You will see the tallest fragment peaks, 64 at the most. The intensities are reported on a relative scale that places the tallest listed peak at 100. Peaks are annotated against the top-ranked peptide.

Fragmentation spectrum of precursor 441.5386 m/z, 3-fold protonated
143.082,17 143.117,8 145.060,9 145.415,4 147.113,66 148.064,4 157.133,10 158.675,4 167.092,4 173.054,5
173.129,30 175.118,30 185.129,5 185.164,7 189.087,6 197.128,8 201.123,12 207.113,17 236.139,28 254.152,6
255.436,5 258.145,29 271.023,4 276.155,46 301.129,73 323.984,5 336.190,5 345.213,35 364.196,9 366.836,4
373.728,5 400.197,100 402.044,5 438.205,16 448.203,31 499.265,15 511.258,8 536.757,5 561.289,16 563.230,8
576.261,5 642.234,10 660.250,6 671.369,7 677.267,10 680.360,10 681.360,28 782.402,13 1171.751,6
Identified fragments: {"y1": 147.11, "y2": 276.16, "y4": 448.20, "y5": 563.23, "y6": 677.27, "b2": 301.13, "b3": 400.20, "b4": 499.27, "b7(2+)": 438.21, "y2-H2O": 258.15, "y6-NH3": 660.25, "int. DG-CO": 145.06, "int. DG": 173.05}
Assignment: YHVVFNDGDEK
Reliability: very high, 99%
Formula: C59H83N15O20; Calculated mass: 1321.5939 Da; Organism: Caenorhabditis elegans; Observed mass: 1321.594 Da; Residues whose order the peaks leave open: Y1-H2, G8-D9

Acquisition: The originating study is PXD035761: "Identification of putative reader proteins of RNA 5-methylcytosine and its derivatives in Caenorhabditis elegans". The sample comes from Caenorhabditis elegans. Sample details: material: whole worm lysate, RNA bait pulldown; time: gravid adult; medium: NGM plates with E. coli HB101. The protein sample was treated with trypsin for digestion. Note that the instrument was Q Exactive. Peaks come from MaxQuant's processed lists, in which most multiply charged fragments are given as 1+.